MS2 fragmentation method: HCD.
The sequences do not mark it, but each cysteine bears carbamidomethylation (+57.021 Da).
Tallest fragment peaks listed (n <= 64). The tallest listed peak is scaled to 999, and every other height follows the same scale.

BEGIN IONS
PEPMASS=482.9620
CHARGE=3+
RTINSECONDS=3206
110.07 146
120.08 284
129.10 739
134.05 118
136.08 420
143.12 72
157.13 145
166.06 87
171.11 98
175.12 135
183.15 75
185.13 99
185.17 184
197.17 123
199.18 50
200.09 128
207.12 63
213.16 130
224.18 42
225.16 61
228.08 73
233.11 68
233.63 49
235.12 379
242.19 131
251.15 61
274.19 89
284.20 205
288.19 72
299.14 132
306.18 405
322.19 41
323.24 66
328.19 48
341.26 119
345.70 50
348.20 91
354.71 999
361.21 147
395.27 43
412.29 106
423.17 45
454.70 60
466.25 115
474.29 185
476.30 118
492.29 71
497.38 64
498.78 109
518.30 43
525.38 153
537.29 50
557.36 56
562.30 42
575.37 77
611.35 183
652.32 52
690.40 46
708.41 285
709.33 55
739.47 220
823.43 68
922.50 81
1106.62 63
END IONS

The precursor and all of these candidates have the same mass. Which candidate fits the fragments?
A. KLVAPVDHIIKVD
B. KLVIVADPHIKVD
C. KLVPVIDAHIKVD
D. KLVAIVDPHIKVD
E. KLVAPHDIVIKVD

Best fit: D
Match counts for b and y ions: 9 for A, 13 for B, 9 for C, 17 for D and 9 for E.

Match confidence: high, 99%
Annotation:
* 134.05 = y1
* 233.11 = y2
* 361.21 = y3
* 474.29 = y4
* 611.35 = y5
* 306.18 = y5++
* 708.41 = y6
* 354.71 = y6++
* 823.43 = y7
* 922.50 = y8
* 518.30 = y9++
* 1106.62 = y10
* 242.19 = b2
* 341.26 = b3
* 412.29 = b4
* 525.38 = b5
* 739.47 = b7
* 690.40 = y6-H2O
* 345.70 = y6-H2O++
* 224.18 = b2-H2O
* 225.16 = b2-NH3
* 323.24 = b3-H2O
* 395.27 = b4-NH3
* 497.38 = a5
* 143.12 = internal-VA-CO
* 157.13 = internal-AI-CO
* 171.11 = internal-VA
* 185.13 = internal-AI
* 185.17 = internal-LV-CO
* 207.12 = internal-PH-CO
* 213.16 = internal-LV
* 235.12 = internal-PH
* 251.15 = internal-HI
* 284.20 = internal-LVA
* 328.19 = internal-IVD
* 348.20 = internal-PHI
* 476.30 = internal-PHIK
* 575.37 = internal-PHIKV
* 110.07 = imm. H